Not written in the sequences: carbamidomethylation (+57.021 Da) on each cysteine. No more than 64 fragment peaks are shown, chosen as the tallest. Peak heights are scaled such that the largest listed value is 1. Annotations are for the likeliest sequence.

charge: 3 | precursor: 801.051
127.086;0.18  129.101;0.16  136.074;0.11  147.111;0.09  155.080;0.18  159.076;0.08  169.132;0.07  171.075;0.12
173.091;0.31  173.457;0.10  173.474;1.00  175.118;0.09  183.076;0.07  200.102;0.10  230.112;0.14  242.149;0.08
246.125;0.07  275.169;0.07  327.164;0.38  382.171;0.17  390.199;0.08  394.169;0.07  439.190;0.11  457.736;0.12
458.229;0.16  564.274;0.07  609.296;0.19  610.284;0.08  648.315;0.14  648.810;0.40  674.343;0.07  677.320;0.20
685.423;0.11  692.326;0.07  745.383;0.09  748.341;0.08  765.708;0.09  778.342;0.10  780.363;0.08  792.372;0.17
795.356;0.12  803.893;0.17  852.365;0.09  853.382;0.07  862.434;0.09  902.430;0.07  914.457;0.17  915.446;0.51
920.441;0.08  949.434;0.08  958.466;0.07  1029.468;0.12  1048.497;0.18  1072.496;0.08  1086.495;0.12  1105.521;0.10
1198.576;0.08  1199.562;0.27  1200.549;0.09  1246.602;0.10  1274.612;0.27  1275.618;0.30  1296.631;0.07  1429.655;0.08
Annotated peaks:
ion	m/z
y13(2+)	792.372
b2	159.076
y9-17	1072.496
y12-17(2+)	748.341
prec-17(3+)	795.356
imm Y	136.074
What it could be:
- TGMSAGLVTAM(ox)LYGRNYEKDHA (confidence 0.15)
- TGMSAGLVTAMLYGRNYEKDH(ox)A (confidence 0.10)

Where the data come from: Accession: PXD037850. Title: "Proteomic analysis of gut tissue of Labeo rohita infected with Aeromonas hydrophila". Source organism: Labeo rohita. Sample conditions: material: intestine tissue; treatment: vehicle (PBS injection); time: 48 hours post infection. Digested with trypsin. The instrument was Orbitrap Fusion, and the fragmentation method was HCD.